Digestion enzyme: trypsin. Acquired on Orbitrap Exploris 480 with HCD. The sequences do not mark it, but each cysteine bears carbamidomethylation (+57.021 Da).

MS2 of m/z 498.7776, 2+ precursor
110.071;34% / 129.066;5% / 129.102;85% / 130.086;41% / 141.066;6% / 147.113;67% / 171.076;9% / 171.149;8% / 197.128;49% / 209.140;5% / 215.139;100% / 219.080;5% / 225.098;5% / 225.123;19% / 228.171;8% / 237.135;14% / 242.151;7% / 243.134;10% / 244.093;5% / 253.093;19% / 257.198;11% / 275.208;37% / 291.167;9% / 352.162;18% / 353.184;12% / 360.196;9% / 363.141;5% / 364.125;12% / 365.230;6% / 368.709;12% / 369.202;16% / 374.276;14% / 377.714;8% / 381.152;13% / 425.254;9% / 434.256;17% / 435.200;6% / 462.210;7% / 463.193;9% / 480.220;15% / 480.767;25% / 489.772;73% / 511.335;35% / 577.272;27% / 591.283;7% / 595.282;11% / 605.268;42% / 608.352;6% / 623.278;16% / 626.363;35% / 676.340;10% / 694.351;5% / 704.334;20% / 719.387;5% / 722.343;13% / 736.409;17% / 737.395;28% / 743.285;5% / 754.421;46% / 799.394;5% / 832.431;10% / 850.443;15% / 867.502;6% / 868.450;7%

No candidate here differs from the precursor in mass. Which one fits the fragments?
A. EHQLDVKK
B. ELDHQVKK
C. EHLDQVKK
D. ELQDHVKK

The answer is D.

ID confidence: 0.99
Fragment matches: immonium H (110.071), y1-H2O (129.102), y1-NH3 (130.086), y1 (147.113), int(HV-CO) (209.140), a2 (215.139), int(DH-CO) (225.098), b2-H2O (225.123), int(VK) (228.171), int(HV) (237.135), int(LQ) (242.151), b2 (243.134), int(QD) (244.093), int(DH) (253.093), y2-H2O (257.198), y2 (275.208), int(DHV) (352.162), b3-H2O (353.184), int(HVK) (365.230), y6-H2O(2+) (368.709), y6-NH3(2+) (369.202), y3 (374.276), y6(2+) (377.714), int(QDH) (381.152), y7-H2O(2+) (425.254), y7(2+) (434.256), int(QDHV) (480.220), precursor-H2O(2+) (489.772), y4 (511.335), a5 (595.282), b5-H2O (605.268), y5-H2O (608.352), b5 (623.278), y5 (626.363), a6 (694.351), b6-H2O (704.334), b6 (722.343), y6-H2O (736.409), y6-NH3 (737.395), y6 (754.421), b7-H2O (832.431), b7 (850.443), y7 (867.502)